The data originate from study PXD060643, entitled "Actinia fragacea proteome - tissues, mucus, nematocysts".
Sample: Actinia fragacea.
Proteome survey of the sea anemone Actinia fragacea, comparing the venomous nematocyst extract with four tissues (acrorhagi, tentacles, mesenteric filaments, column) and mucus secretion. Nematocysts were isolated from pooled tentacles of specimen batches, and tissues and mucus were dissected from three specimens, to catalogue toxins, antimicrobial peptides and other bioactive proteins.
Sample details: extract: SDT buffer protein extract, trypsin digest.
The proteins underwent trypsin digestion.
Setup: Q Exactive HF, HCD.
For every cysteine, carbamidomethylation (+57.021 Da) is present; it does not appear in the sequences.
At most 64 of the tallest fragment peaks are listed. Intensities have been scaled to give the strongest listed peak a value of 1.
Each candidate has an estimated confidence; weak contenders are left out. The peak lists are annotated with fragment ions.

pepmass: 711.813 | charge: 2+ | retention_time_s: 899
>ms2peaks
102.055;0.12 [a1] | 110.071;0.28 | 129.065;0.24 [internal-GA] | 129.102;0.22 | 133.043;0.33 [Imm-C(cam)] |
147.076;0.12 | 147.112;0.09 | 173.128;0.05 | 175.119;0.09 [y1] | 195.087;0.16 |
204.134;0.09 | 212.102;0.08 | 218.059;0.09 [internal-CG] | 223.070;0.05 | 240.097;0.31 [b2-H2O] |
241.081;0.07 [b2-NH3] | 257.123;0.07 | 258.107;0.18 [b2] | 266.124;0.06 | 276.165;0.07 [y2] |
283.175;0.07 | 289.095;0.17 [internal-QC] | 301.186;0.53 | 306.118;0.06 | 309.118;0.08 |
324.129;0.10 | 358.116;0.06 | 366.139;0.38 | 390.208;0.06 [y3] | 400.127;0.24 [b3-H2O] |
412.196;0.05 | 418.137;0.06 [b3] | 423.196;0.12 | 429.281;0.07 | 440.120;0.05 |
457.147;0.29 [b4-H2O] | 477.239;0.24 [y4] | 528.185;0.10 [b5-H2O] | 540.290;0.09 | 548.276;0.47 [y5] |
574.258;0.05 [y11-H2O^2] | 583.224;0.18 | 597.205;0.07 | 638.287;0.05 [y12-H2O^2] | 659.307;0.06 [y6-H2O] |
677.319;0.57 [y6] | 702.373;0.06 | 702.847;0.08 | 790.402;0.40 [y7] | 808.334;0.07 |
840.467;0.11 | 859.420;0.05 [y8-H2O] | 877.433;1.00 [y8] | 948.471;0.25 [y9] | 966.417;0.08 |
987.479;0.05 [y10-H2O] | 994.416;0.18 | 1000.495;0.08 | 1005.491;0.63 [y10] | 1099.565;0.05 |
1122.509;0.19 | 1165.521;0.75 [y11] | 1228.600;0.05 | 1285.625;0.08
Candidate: EQCGASLEASNTR (99%)
Explained intensity: 63%
Cleavages seen: 11 of 12
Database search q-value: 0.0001
Measured neutral mass: 1421.611 Da
Cleavage: one end was not made by the enzyme
Residues whose order the peaks leave open: E1-Q2